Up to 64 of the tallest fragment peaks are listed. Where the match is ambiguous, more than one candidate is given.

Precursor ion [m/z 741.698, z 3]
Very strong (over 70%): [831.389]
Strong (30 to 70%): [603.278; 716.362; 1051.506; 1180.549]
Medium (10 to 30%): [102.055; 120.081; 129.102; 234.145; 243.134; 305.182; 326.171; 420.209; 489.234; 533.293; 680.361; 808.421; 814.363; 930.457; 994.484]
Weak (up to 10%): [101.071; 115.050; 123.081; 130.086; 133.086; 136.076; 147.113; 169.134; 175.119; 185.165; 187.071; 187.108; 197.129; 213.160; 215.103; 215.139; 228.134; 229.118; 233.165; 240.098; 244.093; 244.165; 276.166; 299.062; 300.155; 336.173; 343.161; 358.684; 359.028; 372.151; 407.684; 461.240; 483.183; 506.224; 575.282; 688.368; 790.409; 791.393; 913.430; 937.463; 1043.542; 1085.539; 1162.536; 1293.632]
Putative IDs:
#1 [+26.0157]-LGEYNIDVLEGGEQFIDASK (90%)
Calculated monoisotopic mass: 2222.0743 Da | Explained intensity: 93% | Bond coverage: 18 of 19 | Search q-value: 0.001 | Measured neutral mass: 2222.072 Da
Ion assignments: 831.389: b_7, 1051.506: y_10, 603.278: b_5, 716.362: b_6, 1180.549: y_11, 930.457: b_8, 420.209: y_4, 680.361: y_6, 326.171: b_3, 120.081: imm F, 994.484: y_9, 533.293: y_5, 102.055: imm E, 489.234: b_4, 814.363: b_7-NH3, 305.182: y_3, 808.421: y_7, 234.145: y_2, 129.102: y_1-H2O, 243.134: int(LE), 1293.632: y_12, 147.113: y_1, 1162.536: y_11-H2O, 136.076: imm Y, 913.430: b_8-NH3, 187.071: int(GE), 197.129: b_2, 215.139: int(LE-CO), 213.160: int(VL), 229.118: int(ID), 461.240: a_4, 244.093: int(EGG), 506.224: int(YNID), 130.086: y_1-NH3, 791.393: y_7-NH3, 101.071: imm Q, 937.463: y_8, 300.155: int(LEG), 185.165: int(VL-CO), 1043.542: b_9, 169.134: a_2, 575.282: a_5, 790.409: y_7-H2O, 228.134: int(NI), 115.050: int(GG), 215.103: int(DV), 372.151: int(GGEQ), 343.161: int(NID), 688.368: a_6, 187.108: int(DV-CO)

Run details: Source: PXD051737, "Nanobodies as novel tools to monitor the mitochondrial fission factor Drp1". The analysed material came from Homo sapiens. Recorded for this sample: strain: HEK293; material: cell lysate pull-down (bound fraction); extract: nanotrap immunoprecipitation. The protease used was trypsin. The mass spectrometer used for acquisition was Q Exactive HF. Where isotope peaks gave a fragment's charge, it was converted to its singly charged m/z.